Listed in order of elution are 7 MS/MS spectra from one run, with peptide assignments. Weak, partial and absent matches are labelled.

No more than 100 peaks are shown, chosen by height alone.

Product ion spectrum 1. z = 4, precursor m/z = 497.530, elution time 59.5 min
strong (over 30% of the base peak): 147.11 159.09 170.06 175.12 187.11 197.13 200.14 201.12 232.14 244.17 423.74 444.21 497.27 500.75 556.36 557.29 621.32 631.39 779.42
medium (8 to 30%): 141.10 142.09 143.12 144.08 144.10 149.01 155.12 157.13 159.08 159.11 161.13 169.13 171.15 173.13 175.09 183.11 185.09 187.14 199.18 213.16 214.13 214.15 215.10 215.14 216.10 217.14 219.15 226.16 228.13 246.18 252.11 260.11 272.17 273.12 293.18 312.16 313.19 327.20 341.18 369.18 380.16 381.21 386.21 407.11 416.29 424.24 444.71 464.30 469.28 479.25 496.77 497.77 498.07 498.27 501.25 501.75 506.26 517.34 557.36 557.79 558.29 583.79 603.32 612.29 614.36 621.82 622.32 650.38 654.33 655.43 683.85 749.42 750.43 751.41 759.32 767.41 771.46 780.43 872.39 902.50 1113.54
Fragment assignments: b(8)++ at 444.21, y(1) at 147.11, b(9)++ at 500.75, b(10)++ at 557.29, b(11)++ at 621.32, y(2) at 246.18, b(9)++ 13C at 501.25, b(2) at 226.16, y(5) at 517.34, b(9)++ 13C2 at 501.75, b(11)++ 13C at 621.82, b(8)++ 13C at 444.71, y(4) at 416.29, y(6)-NH3 at 614.36, b(11)++ 13C2 at 622.32
Leading candidate: KPGMSRDDLLQINTGIVK with an M+2 precursor - 0.99
Calculated mass: 1984.0775 Da; Explained intensity: 20%; Cleavages seen: 9 of 17

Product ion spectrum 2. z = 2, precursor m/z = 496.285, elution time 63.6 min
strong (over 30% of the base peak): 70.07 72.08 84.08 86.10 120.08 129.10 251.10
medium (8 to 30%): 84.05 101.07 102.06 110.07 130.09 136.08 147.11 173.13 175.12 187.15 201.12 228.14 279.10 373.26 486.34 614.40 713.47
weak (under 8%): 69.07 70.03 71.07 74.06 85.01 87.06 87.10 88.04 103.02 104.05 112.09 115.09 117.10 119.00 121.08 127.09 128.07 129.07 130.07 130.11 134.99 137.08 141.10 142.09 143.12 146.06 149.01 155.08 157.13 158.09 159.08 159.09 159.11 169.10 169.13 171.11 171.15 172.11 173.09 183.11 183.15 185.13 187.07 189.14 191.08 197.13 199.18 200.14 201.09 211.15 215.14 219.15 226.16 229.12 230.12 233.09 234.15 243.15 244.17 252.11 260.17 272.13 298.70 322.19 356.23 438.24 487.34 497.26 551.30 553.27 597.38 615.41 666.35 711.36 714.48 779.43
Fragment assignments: imm(L/I) at 86.10, imm(V) at 72.08, a(2) at 251.10, imm(Y) at 136.08, y(5) at 614.40, b(2) at 279.10, y(4) at 486.34, imm(Q-NH3) at 84.05, y(6) at 713.47, y(3) at 373.26, imm(Q) at 101.07, internal-VQ at 228.14, a(1) at 88.04, y(2) at 260.17, y(5) 13C at 615.41, y(2)-NH3 at 243.15, y(5)-NH3 at 597.38, y(6) 13C at 714.48, a(2) 13C at 252.11, internal-IA-CO at 157.13, y(1)-NH3 at 172.11, y(4) 13C at 487.34, internal-IA at 185.13, internal-VQ-CO at 200.14, imm(L/I) 13C at 87.10, y(1) at 189.14, imm(Y) 13C at 137.08, y(3)-NH3 at 356.23
Leading candidate: DYVQLIAR[Methyl] - 0.85
Calculated mass: 990.5498 Da; Explained intensity: 47%; Cleavages seen: 6 of 7

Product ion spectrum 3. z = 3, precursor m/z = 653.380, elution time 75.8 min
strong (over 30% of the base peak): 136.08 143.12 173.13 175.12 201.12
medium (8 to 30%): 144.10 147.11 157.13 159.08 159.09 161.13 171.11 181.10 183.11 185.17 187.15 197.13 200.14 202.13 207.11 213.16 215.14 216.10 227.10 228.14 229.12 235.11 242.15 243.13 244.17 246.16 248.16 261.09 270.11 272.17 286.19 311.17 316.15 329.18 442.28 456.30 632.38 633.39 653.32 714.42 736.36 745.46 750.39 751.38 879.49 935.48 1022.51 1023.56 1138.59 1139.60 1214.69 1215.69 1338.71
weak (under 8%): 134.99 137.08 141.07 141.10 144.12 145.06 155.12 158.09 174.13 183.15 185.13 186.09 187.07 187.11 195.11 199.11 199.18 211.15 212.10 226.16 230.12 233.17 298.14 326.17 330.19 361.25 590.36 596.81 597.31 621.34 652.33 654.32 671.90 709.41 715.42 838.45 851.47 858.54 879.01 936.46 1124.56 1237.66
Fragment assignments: a(2) at 173.13, b(2) at 201.12, y(1) at 175.12, y(5) at 632.38, y(3)-NH3++ at 200.14, y(6) at 745.46, y(11) at 1214.69, y(11) 13C at 1215.69, b(2)-H2O at 183.11, internal-LSD at 316.15, b(2) 13C at 202.13, y(2)-NH3 at 286.19, y(12)++ at 671.90, internal-LSD-H2O at 298.14, a(2) 13C at 174.13, y(7) at 858.54, y(1)-NH3 at 158.09, y(16)++ at 879.01
Leading candidate: SILSDVKGNANLLSEIKR with an M+1 precursor - 0.90
Calculated mass: 1956.1004 Da; Explained intensity: 30%; Cleavages seen: 7 of 17

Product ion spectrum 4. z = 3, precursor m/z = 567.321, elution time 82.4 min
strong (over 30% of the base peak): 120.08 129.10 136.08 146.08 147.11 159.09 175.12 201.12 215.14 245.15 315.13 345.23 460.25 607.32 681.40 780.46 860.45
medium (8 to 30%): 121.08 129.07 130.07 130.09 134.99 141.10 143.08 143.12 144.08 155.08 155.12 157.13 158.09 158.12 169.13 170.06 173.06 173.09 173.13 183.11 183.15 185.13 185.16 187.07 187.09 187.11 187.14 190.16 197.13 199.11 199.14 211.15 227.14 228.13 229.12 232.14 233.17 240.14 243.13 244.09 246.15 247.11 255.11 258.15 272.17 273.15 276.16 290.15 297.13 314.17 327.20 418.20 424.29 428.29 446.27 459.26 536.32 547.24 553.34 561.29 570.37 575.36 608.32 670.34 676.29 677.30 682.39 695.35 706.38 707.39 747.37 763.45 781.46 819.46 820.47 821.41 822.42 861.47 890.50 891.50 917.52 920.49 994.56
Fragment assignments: imm(F) at 120.08, y(1) at 175.12, y(3) at 345.23, b(7) at 780.46, y(4) at 460.25, y(5) at 607.32, b(6) at 681.40, y(7) at 821.41, y(1)-NH3 at 158.09, y(7) 13C at 822.42, internal-VVD at 314.17, b(9) at 994.56, b(5) at 553.34, imm(F) 13C at 121.08, b(4) at 424.29, y(8) at 920.49, y(5) 13C at 608.32, internal-QVV at 327.20
Leading candidate: KPVVEQVVDVFN[Deamidated]GIR - 0.99
Calculated mass: 1698.9305 Da; Explained intensity: 24%; Cleavages seen: 10 of 14

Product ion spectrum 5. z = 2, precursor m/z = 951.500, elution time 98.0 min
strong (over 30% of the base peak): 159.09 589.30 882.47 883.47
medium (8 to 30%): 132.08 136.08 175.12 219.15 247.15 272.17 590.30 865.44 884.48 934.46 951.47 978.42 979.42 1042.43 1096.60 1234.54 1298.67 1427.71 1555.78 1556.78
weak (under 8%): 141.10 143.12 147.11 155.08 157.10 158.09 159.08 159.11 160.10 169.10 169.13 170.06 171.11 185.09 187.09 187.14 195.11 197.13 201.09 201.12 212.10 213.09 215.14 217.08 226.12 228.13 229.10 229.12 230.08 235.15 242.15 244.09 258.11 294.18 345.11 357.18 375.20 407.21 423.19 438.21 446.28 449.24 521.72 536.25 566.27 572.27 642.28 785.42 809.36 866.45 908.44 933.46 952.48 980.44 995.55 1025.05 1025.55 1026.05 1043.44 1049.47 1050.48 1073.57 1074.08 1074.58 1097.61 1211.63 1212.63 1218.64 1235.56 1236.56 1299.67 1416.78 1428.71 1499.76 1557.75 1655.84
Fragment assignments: y(7) at 882.47, imm(W) at 159.09, y(7) 13C at 883.47, y(4) at 589.30, a(2) at 219.15, y(1) at 175.12, b(2) at 247.15, y(11) at 1298.67, y(9) at 1096.60, y(7) 13C2 at 884.48, y(4) 13C at 590.30, y(7)-NH3 at 865.44, y(12) at 1427.71, internal-VGA at 228.13, y(11) 13C at 1299.67, y(6) at 785.42, y(12) 13C at 1428.71, internal-PV-CO at 169.13, internal-VGAE at 357.18, y(4)-NH3 at 572.27, y(10) at 1211.63, y(8) at 995.55, y(9) 13C at 1097.61, internal-PPV at 294.18, internal-TL-CO at 187.14, imm(W) 13C at 160.10, y(7)-NH3 13C at 866.45, internal-GAE at 258.11, internal-PV at 197.13, internal-AE at 201.09, internal-TL at 215.14, y(10) 13C at 1212.63, internal-ES at 217.08, internal-PM at 229.10, y(1)-NH3 at 158.09, internal-PP at 195.11, internal-VG at 157.10
Leading candidate: FVVGAESDTLPPVPMWR with an M+1 precursor - 0.90
Calculated mass: 1899.9553 Da; Explained intensity: 56%; Cleavages seen: 10 of 16

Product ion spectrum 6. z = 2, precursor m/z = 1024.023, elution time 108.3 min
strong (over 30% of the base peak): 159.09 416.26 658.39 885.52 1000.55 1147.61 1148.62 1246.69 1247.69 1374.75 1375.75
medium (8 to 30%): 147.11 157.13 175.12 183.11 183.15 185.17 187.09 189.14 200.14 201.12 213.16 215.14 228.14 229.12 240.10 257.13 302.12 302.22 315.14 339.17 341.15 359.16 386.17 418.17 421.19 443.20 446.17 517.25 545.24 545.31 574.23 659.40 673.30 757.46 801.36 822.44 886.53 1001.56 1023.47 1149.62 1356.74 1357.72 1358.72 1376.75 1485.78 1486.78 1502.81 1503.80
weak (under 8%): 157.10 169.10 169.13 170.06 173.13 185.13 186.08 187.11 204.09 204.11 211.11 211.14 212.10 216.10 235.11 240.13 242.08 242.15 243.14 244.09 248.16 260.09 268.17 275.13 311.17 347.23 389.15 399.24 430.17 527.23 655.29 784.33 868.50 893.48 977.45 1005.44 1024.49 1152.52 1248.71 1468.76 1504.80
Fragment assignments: y(9) at 1147.61, y(7) at 885.52, y(10) at 1246.69, imm(W) at 159.09, y(9) 13C at 1148.62, y(11) at 1374.75, y(8) at 1000.55, y(5) at 658.39, y(10) 13C at 1247.69, y(11) 13C at 1375.75, y(3) at 416.26, y(4) at 545.31, y(12) at 1502.81, y(11)-NH3 at 1357.72, y(6) at 757.46, b(4) at 359.16, y(12)-NH3 at 1485.78, y(7) 13C at 886.53, a(5) at 517.25, y(8) 13C at 1001.56, internal-QV at 228.14, y(11)-NH3 13C at 1358.72, y(2) at 302.22, internal-VL-CO at 185.17, y(12)-NH3 13C at 1486.78, b(5) at 545.24, internal-QQ at 257.13, internal-QV-CO at 200.14, y(11)-H2O at 1356.74, internal-LE-CO at 215.14, y(11) 13C2 at 1376.75, b(7) at 801.36, b(6) at 673.30, internal-DW at 302.12, y(9) 13C2 at 1149.62, internal-WQQ at 443.20, internal-GSDW at 446.17, b(4)-H2O at 341.15, y(5) 13C at 659.40, internal-VL at 213.16, y(1) at 189.14, y(7)-NH3 at 868.50, y(3)-NH3 at 399.24, internal-SDW at 389.15, b(2) at 157.10, b(6)-H2O at 655.29, internal-DQ-CO at 216.10, internal-LE at 243.14, b(7)-NH3 at 784.33, internal-DWQ at 430.17, internal-GSD-H2O at 242.08, b(5)-H2O at 527.23, internal-DQ at 244.09, internal-GSD at 260.09
Leading candidate: VGSDWQQVFDQVLENLR[Methyl] - 0.80

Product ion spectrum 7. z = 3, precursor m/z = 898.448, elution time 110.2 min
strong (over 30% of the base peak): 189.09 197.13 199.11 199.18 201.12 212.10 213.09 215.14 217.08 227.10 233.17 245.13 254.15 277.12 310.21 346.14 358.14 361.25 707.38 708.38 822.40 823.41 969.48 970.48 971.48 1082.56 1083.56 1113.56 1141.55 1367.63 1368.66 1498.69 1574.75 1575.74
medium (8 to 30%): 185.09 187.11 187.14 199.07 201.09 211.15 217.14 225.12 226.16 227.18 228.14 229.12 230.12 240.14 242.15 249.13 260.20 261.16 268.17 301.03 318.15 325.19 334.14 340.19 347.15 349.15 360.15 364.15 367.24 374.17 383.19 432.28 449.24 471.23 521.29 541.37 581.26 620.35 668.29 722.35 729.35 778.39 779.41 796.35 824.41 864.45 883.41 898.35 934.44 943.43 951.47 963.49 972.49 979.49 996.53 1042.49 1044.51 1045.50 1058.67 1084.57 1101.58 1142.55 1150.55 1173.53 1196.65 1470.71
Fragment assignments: y(9) at 969.48, y(7) at 707.38, y(9) 13C at 970.48, b(3)-H2O at 346.14, y(8) at 822.40, b(13) at 1498.69, y(10) at 1082.56, internal-GPV at 254.15, y(8) 13C at 823.41, y(3) at 361.25, y(14) at 1574.75, y(10) 13C at 1083.56, a(2) at 189.09, internal-PVI at 310.21, y(9) 13C2 at 971.48, y(7) 13C at 708.38, y(14) 13C at 1575.74, b(2) at 217.08, y(9)-H2O at 951.47, y(4) at 432.28, y(6) at 620.35, y(2) at 260.20, a(13) at 1470.71, y(10) 13C2 at 1084.57, b(2)-H2O at 199.07, b(3) at 364.15, internal-EGPV at 383.19, internal-FEG at 334.14, internal-GPVI at 367.24, b(3)-H2O 13C at 347.15, y(9) 13C3 at 972.49
Leading candidate: DTFEGPVILFPEMILFDSGMATIK with a sodium ion in place of a proton (+21.982 Da) (unlocalised) - 0.90

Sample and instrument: The study covers Candidatus Kuenenia stuttgartensis and Candidatus Brocadia sapporoensis. The study characterises the surface-layer protein glycosylation of anammox bacteria, mainly Ca. Kuenenia stuttgartiensis, using a new untargeted glycoproteomics approach that bins glycan masses from high-resolution shotgun proteomics data. Enrichment culture biomass and a gel-isolated putative surface-layer protein of Ca. Brocadia sapporoensis were analysed. Sample conditions: material: enrichment culture biomass. The peptides result from digestion with trypsin. Instrument used: Q Exactive. Fragmentation used: HCD.